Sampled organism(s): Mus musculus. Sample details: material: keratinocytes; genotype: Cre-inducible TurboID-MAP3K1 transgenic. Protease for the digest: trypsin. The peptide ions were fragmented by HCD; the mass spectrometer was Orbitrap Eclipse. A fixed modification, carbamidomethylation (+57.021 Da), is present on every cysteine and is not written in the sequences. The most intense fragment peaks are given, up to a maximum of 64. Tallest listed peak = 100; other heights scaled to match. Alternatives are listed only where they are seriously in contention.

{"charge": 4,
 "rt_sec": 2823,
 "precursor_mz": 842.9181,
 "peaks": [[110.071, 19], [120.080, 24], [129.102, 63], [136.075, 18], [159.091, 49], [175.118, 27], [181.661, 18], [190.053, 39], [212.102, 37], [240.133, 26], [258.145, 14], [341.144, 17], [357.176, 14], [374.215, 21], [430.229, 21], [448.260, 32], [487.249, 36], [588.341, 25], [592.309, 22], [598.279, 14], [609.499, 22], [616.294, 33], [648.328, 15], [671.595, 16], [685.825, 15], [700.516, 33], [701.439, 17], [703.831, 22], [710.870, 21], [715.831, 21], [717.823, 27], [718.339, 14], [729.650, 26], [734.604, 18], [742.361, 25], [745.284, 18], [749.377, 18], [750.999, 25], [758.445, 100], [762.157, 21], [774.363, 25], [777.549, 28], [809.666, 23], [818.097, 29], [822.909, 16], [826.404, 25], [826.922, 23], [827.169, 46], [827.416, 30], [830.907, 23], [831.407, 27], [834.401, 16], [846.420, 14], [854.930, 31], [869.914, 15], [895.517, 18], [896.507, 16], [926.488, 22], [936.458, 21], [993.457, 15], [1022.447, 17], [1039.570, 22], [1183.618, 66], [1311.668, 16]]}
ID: [Acetyl]-M[Oxidation]EKEEETTRELLLPNWQGSGSHGLTIAQR, probability 99%
Modifications: acetylation on the N-terminus and oxidation on M1
Elemental formula: C143H230N42O50S
Calculated monoisotopic mass: 3367.6467 Da
Precursor mass error: -1.0 ppm
Explained intensity: 47%
Bond coverage: 14 of 28
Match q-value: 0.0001
Organism: Mus musculus
Precursor neutral mass: 3367.643 Da
Order not fixed by the main ion series: E2-L11, P14-N15, G18-S19, G20-S21, T25-I26, A27-Q28
Marked peaks:
m/z 758.445: y7
m/z 1183.618: y12
m/z 159.091: imm W
m/z 827.169: precursor-CH4SO^4 isotope
m/z 190.053: b1
m/z 448.260: y8^2
m/z 854.930: y16^2
m/z 827.416: precursor-CH4SO^4 2nd isotope
m/z 175.118: y1
m/z 831.407: b13^2 isotope
m/z 717.823: b11^2
m/z 774.363: b12^2
m/z 588.341: y5
m/z 830.907: b13^2
m/z 826.922: precursor-CH4SO^4
m/z 1039.570: y10
m/z 592.309: y12^2
m/z 936.458: b15^2
m/z 374.215: y3
m/z 110.071: imm H
m/z 749.377: y14^2
m/z 895.517: y8
m/z 701.439: y6
m/z 1311.668: y13
m/z 846.420: y16-NH3^2